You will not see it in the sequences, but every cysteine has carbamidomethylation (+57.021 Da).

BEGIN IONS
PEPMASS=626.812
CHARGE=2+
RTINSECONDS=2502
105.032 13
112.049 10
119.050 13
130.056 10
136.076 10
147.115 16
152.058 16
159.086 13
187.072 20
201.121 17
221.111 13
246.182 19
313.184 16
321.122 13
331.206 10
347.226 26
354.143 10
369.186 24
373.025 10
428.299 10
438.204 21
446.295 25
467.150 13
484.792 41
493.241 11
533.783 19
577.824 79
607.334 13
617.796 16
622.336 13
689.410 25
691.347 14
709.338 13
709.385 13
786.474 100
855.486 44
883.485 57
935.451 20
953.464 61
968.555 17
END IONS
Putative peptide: GEIS[Phospho]PSGVVTVK (99%)
Intensity explained: 61%
Backbone bonds with an ion: 8 of 11
Neutral mass: 1251.609 Da
Annotation: y1 147.115 | b2 187.072 | internal VT 201.121 | y2 246.182 | y3 347.226 | y4 446.295 | b4 467.150 | y10-H3PO4²⁺ 484.792 | y10²⁺ 533.783 | prec-H3PO4²⁺ 577.824 | prec-H2O²⁺ 617.796 | y7 689.410 | b8-H3PO4 709.338 | y8 786.474 | y9-H3PO4 855.486 | y9-H2O 935.451 | y9 953.464

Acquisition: Species sampled: Arabidopsis thaliana. The sample was digested using trypsin. For these measurements the instrument was TripleTOF 5600.